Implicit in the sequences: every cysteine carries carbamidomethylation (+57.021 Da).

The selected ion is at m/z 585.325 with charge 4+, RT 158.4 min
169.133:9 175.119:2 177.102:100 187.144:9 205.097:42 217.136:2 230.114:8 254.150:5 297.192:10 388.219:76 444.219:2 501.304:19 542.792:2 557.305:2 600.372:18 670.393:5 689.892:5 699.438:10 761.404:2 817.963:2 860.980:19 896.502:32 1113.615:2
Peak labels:
ion	m/z
y4	388.22
y5 +L	501.30
y6 +V	600.37
y7 +V	699.44
y11	1113.62
y11^2	557.31
y13^2 +HK	689.89
y17^2	860.98
y18^2 +A	896.50
b2 +GF	205.10
a2	177.10
int. AGT	230.11
Best candidate: GFAGTIASGVVHKGDEIVVLPSGK - tentative, 45%; alternatively GFAGTLASGVVHKGDEIVVLPSGK - tentative, 45%
Neutral mass: 2337.271 Da

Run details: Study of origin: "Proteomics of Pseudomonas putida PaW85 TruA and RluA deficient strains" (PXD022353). Species of origin: Pseudomonas putida KT2440. The proteins underwent trypsin digestion. The instrument used was LTQ Orbitrap XL.